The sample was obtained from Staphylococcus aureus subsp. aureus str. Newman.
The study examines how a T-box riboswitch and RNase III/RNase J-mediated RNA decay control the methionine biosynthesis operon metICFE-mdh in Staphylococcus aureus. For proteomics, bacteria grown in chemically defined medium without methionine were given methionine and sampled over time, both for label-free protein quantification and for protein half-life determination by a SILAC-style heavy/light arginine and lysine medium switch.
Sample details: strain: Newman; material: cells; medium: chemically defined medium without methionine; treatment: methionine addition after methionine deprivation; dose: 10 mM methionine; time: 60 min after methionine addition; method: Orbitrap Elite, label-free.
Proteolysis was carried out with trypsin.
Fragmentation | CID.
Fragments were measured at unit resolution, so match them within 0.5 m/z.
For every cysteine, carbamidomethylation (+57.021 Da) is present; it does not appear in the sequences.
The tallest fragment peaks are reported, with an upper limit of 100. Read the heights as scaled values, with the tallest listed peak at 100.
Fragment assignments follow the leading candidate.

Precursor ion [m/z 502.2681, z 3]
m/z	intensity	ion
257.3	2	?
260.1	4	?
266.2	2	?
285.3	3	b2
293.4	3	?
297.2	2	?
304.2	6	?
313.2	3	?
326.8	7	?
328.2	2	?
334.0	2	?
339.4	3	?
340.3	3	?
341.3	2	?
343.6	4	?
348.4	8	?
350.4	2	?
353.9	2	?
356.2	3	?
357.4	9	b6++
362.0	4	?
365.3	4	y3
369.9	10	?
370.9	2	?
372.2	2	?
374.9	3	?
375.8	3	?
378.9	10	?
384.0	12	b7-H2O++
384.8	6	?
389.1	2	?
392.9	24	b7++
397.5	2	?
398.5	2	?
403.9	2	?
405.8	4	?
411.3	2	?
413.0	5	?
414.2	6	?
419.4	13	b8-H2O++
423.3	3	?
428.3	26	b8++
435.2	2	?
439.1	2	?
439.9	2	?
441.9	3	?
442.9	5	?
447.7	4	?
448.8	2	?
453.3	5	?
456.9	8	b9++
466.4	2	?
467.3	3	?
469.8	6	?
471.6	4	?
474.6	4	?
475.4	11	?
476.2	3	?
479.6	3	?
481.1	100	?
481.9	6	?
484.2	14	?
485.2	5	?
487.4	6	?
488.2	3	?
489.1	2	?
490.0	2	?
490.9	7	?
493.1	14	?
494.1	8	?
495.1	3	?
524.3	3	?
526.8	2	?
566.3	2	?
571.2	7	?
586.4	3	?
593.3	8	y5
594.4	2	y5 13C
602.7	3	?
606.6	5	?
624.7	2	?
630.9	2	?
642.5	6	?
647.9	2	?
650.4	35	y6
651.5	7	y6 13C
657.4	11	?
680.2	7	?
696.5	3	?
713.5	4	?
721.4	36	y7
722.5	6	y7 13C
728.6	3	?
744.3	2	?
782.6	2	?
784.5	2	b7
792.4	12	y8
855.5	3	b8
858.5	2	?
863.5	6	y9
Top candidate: KRQTQAAAGVEAM(+15.99)K
How sure: 99%
Modifications: oxidation on M13; Formula: C61H109N21O21S; Theoretical neutral mass: 1503.7828 Da; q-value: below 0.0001